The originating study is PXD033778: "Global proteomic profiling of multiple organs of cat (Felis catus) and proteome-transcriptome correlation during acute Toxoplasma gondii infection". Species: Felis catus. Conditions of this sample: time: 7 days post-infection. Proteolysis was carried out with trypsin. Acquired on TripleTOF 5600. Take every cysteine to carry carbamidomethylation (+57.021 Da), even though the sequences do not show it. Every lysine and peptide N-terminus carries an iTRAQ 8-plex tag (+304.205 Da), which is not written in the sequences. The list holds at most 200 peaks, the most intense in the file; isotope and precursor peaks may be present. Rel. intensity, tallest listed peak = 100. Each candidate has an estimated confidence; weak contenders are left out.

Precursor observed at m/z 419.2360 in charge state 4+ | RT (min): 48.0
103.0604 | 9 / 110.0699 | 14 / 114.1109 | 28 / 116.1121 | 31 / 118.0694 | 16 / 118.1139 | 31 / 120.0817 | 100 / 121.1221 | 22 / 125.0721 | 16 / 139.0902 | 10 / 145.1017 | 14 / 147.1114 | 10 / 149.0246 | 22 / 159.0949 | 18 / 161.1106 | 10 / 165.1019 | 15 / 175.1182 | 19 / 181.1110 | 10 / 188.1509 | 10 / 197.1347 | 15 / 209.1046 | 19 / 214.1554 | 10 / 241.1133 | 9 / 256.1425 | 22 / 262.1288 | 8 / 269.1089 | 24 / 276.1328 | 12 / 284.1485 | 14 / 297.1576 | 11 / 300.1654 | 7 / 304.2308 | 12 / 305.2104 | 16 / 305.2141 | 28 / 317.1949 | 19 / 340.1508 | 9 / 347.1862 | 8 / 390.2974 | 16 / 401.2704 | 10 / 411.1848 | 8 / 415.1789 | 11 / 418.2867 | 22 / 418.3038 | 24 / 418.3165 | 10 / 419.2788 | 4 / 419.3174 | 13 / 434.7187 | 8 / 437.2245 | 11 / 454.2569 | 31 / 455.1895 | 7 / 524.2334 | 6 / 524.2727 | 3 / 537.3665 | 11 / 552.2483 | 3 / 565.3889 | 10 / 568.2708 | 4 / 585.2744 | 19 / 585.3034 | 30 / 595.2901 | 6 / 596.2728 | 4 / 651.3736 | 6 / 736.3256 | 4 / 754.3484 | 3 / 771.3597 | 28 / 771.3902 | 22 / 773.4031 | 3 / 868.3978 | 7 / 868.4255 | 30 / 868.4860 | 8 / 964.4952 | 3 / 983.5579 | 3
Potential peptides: {"IFQIPWMHAAR": "near certain, 99%"}
Modified residues: only the fixed ones; Chemical formula: C72[13C]7H120N21[15N]O16S; Precursor error: -1.8 ppm; Cleavages seen: 6 of 10; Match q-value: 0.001; From protein: IRF tryptophan pentad repeat domain-containing protein (IRF2, A0ABI7WY09); Precursor neutral mass: 1672.915 Da
Fragment ions: 110.07 -> H immonium | 114.11 -> reporter | 116.11 -> reporter | 118.11 -> reporter | 121.12 -> reporter | 159.09 -> W immonium | 175.12 -> y1 | 300.17 -> y3-NH3 | 305.21 -> intact tag | 317.19 -> y3 | 390.30 -> a1 | 411.18 -> int(MHAA) | 415.18 -> int(PWM) | 434.72 -> y7²⁺ | 437.22 -> y4-NH3 | 454.26 -> y4 | 455.19 -> int(WMH) | 537.37 -> a2 | 568.27 -> y5-NH3 | 585.30 -> y5 | 754.35 -> y6-NH3 | 771.36 -> y6 | 868.43 -> y7 | 964.50 -> y8-NH3